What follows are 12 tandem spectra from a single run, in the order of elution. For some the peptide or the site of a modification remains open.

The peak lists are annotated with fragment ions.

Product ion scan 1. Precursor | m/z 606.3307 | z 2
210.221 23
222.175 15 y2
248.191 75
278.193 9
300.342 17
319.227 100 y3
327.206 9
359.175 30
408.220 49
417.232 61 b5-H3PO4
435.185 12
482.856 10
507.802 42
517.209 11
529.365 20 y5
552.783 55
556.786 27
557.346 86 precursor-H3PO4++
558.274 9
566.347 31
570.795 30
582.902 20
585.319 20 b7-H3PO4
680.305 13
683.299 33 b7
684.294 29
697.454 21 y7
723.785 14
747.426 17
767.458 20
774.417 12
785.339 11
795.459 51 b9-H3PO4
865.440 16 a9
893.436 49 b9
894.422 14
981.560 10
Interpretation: AR(+6.02)GGS(+79.97)PAPLPAK(+4.03) (confidence 75%)

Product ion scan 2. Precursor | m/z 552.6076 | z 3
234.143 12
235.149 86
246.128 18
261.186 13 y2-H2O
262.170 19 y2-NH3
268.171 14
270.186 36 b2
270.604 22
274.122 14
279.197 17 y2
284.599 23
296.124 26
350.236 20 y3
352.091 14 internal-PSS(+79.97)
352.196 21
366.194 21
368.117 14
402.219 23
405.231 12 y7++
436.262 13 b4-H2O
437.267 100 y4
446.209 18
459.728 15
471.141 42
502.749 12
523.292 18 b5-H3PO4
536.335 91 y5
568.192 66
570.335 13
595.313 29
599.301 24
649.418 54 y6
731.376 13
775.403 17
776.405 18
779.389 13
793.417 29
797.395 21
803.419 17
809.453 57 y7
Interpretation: K(+4.03)HPSS(+79.97)PEC(+57.02)LVSAQK(+4.03) (confidence 75%) / K(+4.03)HPS(+79.97)SPEC(+57.02)LVSAQK(+4.03) (confidence 25%)

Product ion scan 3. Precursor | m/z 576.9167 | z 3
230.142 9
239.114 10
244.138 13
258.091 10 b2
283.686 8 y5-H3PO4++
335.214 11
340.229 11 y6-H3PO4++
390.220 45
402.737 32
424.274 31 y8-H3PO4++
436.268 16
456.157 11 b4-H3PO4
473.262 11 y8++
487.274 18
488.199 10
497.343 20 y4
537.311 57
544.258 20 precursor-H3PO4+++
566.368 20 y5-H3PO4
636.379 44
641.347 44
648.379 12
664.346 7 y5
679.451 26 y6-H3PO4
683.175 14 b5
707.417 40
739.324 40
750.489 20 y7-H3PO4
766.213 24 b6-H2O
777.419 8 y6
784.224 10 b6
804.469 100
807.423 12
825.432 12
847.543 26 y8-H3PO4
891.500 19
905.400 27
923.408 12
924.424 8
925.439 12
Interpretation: PC(+57.02)S(+79.97)EETPAIS(+79.97)PSK(+4.03)R(+6.02) (confidence 95%)
Modifications: carbamidomethylation on C2, phosphorylation on S3, phosphorylation on S10, a SILAC label on K13 and a heavy SILAC label on R14; Error: +2.7 ppm; Order not shown by the fragments: P1-C2, S3-E5, P7-A8, P11-R14

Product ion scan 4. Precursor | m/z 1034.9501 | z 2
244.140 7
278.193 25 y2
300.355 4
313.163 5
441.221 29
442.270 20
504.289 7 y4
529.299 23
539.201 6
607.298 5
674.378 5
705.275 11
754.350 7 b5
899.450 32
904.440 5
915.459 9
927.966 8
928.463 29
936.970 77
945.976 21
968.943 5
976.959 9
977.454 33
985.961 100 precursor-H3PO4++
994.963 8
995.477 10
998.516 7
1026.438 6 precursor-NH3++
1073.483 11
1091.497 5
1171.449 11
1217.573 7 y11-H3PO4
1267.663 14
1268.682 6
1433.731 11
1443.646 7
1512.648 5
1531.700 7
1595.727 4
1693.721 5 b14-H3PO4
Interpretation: R(+6.02)R(+6.02)FS(+79.97)DS(+79.97)EGEETVPEPR(+6.02) (confidence 30%) / R(+6.02)R(+6.02)FS(+79.97)DSEGEET(+79.97)VPEPR(+6.02) (confidence 20%) / R(+6.02)R(+6.02)FSDS(+79.97)EGEET(+79.97)VPEPR(+6.02) (confidence 10%)

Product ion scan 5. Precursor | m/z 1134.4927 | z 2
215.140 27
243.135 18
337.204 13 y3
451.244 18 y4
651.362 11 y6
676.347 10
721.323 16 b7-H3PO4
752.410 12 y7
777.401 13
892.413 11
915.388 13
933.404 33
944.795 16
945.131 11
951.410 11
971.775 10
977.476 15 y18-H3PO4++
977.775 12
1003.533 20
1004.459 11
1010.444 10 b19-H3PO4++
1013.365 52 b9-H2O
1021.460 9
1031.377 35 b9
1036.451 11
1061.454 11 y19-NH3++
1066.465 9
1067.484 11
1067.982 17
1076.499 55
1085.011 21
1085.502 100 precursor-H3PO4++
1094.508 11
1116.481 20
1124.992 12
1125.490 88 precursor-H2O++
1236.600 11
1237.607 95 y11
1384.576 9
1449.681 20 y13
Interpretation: ESEGSR(+6.02)S(+79.97)PDPEQMTSINGEK(+4.03) (confidence 75%) / ESEGS(+79.97)R(+6.02)SPDPEQMTSINGEK(+4.03) (confidence 10%) / ES(+79.97)EGSR(+6.02)SPDPEQMTSINGEK(+4.03) (confidence 5%)

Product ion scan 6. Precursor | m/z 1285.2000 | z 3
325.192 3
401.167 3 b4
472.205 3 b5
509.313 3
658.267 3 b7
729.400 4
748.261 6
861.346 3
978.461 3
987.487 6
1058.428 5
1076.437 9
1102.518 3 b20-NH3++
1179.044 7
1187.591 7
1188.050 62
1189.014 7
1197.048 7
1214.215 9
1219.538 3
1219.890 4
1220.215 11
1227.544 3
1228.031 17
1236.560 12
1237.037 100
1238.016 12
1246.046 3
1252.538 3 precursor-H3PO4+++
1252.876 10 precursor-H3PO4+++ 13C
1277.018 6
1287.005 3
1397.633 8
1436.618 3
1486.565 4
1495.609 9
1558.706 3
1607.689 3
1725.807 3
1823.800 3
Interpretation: SPSEAADEVC(+57.02)ALEEK(+4.03)EPQK(+4.03)NES(+79.97)SNAS(+79.97)EEEAC(+57.02)EK(+4.03) (confidence 20%) / SPSEAADEVC(+57.02)ALEEK(+4.03)EPQK(+4.03)NESS(+79.97)NAS(+79.97)EEEAC(+57.02)EK(+4.03) (confidence 20%) / SPSEAADEVC(+57.02)ALEEK(+4.03)EPQK(+4.03)NES(+79.97)S(+79.97)NASEEEAC(+57.02)EK(+4.03) (confidence 15%)

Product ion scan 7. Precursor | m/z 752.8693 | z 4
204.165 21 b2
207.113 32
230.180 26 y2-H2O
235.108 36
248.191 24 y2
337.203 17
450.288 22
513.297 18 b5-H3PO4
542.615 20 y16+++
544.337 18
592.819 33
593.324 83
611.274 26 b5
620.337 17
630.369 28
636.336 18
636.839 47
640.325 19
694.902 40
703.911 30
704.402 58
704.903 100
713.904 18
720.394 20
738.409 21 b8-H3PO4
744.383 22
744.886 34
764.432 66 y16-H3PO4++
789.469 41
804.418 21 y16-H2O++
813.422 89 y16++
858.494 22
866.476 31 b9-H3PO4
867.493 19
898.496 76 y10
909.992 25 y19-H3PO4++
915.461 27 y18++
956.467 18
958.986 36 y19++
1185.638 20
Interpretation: AK(+4.03)T(+79.97)PEPGAQQSGFPTLSR(+6.02)S(+79.97)PPGPAGSSPK(+4.03) (confidence 55%) / AK(+4.03)T(+79.97)PEPGAQQSGFPTLS(+79.97)R(+6.02)SPPGPAGSSPK(+4.03) (confidence 15%) / AK(+4.03)T(+79.97)PEPGAQQSGFPTLSR(+6.02)SPPGPAGSS(+79.97)PK(+4.03) (confidence 10%) / AK(+4.03)T(+79.97)PEPGAQQSGFPT(+79.97)LSR(+6.02)SPPGPAGSSPK(+4.03) (confidence 5%)

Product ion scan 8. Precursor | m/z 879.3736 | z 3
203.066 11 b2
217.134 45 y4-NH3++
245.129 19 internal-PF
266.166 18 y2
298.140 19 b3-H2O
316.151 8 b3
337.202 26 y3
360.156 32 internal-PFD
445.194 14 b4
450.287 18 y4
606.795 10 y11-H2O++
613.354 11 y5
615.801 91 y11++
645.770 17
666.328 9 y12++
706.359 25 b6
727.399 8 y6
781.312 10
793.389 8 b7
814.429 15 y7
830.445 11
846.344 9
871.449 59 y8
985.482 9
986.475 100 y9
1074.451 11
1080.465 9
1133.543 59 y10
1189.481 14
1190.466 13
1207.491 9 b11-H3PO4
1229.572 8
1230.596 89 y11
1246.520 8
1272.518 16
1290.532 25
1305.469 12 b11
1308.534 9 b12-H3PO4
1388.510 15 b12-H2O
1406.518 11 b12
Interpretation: DSLEK(+4.03)ESS(+79.97)DDDTPFDGSNYLADK(+4.03) (confidence 90%) / DSLEK(+4.03)ES(+79.97)SDDDTPFDGSNYLADK(+4.03) (confidence 5%)
Modifications: a SILAC label on K5, phosphorylation on S8 and a SILAC label on K23; Error: +2.0 ppm; Order not shown by the fragments: D1-S2, K5-E6, S8-D11, D22-K23

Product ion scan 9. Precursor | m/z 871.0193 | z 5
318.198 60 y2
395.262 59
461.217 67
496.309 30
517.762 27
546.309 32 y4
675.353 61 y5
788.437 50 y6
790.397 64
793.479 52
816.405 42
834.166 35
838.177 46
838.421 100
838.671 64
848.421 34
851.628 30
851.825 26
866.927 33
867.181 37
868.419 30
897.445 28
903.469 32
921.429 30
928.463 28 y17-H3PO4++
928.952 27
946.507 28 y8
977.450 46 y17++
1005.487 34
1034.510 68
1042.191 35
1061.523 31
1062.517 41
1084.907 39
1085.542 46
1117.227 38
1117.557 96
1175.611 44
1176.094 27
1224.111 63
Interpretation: DSM(+15.99)EDEK(+4.03)K(+4.03)PVASPSATTVGTQTLPHSS(+79.97)SGFLDSALELDHR(+6.02) (confidence 20%) / DSM(+15.99)EDEK(+4.03)K(+4.03)PVASPSATTVGTQTLPHSSS(+79.97)GFLDSALELDHR(+6.02) (confidence 15%) / DSM(+15.99)EDEK(+4.03)K(+4.03)PVASPSATTVGTQTLPHS(+79.97)SSGFLDSALELDHR(+6.02) (confidence 15%)

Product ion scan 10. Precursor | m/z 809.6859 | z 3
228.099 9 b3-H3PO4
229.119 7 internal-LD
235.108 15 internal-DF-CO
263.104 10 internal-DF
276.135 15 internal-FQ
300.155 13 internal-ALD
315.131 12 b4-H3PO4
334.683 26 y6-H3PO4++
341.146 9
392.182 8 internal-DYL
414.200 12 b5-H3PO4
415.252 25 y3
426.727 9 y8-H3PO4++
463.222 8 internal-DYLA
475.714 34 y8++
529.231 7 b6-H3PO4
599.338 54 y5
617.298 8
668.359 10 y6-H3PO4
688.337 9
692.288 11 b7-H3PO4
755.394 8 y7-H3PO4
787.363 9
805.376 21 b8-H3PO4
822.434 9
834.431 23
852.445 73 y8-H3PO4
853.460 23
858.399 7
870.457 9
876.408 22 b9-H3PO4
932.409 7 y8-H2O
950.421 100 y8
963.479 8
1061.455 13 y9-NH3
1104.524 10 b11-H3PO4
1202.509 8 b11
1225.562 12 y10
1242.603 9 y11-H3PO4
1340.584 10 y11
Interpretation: S(+79.97)TGSVDYLALDFQPSS(+79.97)PSPHR(+6.02) (confidence 40%) / STGS(+79.97)VDYLALDFQPSS(+79.97)PSPHR(+6.02) (confidence 35%) / ST(+79.97)GSVDYLALDFQPSS(+79.97)PSPHR(+6.02) (confidence 20%)

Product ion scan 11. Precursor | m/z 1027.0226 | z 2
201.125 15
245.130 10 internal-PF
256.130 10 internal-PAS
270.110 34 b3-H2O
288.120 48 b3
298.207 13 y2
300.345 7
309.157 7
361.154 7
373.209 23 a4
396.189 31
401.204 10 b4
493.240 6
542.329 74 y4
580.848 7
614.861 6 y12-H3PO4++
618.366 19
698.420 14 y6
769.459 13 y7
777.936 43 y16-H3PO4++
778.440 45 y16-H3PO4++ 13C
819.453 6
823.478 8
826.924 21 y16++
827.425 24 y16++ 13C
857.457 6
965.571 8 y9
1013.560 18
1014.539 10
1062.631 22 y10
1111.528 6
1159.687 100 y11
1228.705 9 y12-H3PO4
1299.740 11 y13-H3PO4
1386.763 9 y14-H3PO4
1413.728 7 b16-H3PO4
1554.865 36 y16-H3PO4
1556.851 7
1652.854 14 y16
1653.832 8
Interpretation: ATDIPASAS(+79.97)PPPVAGVPFFK(+4.03) (confidence 98%)
Modifications: phosphorylation on S9 and a SILAC label on K20; Error: +1.7 ppm; Order not shown by the fragments: A1-D3, P5-S9, P12-V13, G15-V16, P17-F18, F19-K20

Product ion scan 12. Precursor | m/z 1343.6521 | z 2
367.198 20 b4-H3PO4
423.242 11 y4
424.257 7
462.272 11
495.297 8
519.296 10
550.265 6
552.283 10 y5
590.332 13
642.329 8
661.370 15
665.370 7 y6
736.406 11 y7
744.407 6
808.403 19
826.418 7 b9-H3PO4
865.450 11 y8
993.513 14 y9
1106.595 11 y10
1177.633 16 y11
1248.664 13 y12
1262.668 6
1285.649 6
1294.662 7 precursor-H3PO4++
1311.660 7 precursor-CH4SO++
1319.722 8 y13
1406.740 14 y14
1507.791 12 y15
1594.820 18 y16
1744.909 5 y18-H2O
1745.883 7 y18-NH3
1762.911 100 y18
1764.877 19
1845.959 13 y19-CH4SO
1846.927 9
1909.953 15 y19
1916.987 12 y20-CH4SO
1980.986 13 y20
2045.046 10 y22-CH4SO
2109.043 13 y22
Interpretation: PS(+79.97)SLLGAAM(+15.99)PASTSAAALQEALENAGR(+6.02) (confidence 50%) / PSS(+79.97)LLGAAM(+15.99)PASTSAAALQEALENAGR(+6.02) (confidence 50%)

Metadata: organism=Homo sapiens. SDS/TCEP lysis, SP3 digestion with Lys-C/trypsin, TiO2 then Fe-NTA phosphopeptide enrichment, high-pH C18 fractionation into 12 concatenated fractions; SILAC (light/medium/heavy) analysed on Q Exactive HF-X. The sample: strain: Jurkat (CD22BBz CAR clone) co-incubated with NALM6; material: cells; time: 15 min co-incubation; extract: phosphopeptides (TiO2 and Fe-NTA enrichment); fraction: high pH fraction 6. Enzyme: trypsin. Mass spectrometer: Q Exactive HF-X. Fragmentation method: HCD.